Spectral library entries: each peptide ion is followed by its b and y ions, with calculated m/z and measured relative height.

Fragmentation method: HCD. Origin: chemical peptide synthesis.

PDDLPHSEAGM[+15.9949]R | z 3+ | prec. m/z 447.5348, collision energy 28
175.119	7	y1+
213.087	22	b2+
328.114	14	b3+
338.158	45	b6++
379.176	6	y3+
381.674	10	b7++
402.177	12	y7++
441.198	18	b4+
446.196	9	b8++
450.213	20	y4+
450.703	87	y8++
507.245	16	y9++
538.251	23	b5+
564.759	34	y10++
579.255	15	y5+
622.272	100	y11++
666.288	59	y6+
803.346	8	y7+
900.399	11	y8+

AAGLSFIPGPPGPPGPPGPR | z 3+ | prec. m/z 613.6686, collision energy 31
143.081	4	b2+
175.119	8	y1+
200.103	3	b3+
262.153	3	y5++
339.190	13	y7++
387.716	57	y8++
426.246	3	y4+
464.754	12	y10++
513.280	66	y11++
523.299	7	y5+
541.791	6	y12++
547.287	8	b6+
580.320	8	y6+
590.317	19	y13++
646.859	6	y14++
660.372	35	b7+
677.373	57	y7+
774.426	35	y8+
814.446	41	b9+
831.447	31	y9+
928.500	100	y10+
1065.573	7	b12+
1082.574	3	y12+
1179.627	6	y13+

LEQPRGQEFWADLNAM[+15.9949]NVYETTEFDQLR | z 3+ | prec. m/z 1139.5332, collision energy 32
175.119	29	y1+
243.134	21	b2+
416.262	48	y3+
531.289	25	y4+
636.312	13	b10++
678.357	31	y5+
807.400	24	y6+
878.426	11	b15++
908.447	26	y7+
938.469	29	b8+
1009.495	61	y8+
1085.537	27	b9+
1138.537	39	y9+
1301.601	100	y10+
1400.669	17	y11+
1457.681	36	b12+
1514.712	15	y12+
1570.765	14	b13+